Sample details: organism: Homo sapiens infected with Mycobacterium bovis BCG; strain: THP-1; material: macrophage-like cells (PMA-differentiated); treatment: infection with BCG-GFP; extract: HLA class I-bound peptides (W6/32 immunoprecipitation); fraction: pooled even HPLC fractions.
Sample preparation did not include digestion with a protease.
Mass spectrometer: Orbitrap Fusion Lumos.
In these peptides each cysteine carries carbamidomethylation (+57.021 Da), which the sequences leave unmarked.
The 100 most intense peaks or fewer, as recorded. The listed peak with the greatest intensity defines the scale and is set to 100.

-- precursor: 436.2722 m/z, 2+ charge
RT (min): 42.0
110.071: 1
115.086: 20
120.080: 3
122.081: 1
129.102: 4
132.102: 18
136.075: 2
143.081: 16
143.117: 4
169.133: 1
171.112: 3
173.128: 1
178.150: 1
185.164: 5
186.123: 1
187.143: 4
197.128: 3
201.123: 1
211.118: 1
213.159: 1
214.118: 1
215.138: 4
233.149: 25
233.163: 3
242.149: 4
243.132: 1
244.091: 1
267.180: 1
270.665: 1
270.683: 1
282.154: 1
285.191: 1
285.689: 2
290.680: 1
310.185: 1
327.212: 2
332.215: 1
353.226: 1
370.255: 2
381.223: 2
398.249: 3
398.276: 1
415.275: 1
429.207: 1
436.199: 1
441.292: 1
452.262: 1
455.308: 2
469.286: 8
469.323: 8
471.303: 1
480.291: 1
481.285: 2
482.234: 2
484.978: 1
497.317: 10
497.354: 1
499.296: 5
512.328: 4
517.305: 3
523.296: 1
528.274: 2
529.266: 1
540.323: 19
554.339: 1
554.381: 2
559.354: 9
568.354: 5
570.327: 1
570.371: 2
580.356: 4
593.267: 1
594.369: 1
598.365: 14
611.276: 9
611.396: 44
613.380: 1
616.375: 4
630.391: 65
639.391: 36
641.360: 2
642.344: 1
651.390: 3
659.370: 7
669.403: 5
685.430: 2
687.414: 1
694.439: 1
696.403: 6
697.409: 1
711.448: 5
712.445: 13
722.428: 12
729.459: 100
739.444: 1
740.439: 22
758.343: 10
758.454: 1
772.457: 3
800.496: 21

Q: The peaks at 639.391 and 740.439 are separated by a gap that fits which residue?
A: With a residue mass of 101.048, threonine (T) matches the gap of 101.048.

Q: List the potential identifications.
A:
#1 AAVARAVTL	high, 99%

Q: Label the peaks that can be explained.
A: 115.086 (a2), 132.102 (y1), 143.081 (b2), 143.117 (internal-AV-28), 171.112 (internal-AV), 173.128 (internal-VT-28), 201.123 (internal-VT), 215.138 (y2-18), 233.149 (y2), 242.149 (b3), 270.665 (b6^2), 327.212 (internal-VAR), 332.215 (y3), 398.249 (internal-AVAR), 441.292 (a5), 452.262 (b5-17), 469.286 (b5), 512.328 (a6), 523.296 (b6-17), 540.323 (b6), 559.354 (y5), 611.396 (a7), 630.391 (y6), 639.391 (b7), 711.448 (y7-18), 712.445 (a8), 722.428 (b8-18), 729.459 (y7), 740.439 (b8), 800.496 (y8)

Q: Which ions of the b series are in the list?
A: b2, b3, b5, b6, b7 and b8.

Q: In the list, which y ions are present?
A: y1, y2, y3, y5, y6, y7 and y8.

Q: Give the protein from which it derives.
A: Olfactory receptor 52K1 (OR52K1, Q8NGK4, Homo sapiens), residues 149 to 157; the same sequence is also encoded elsewhere (other genes: 1).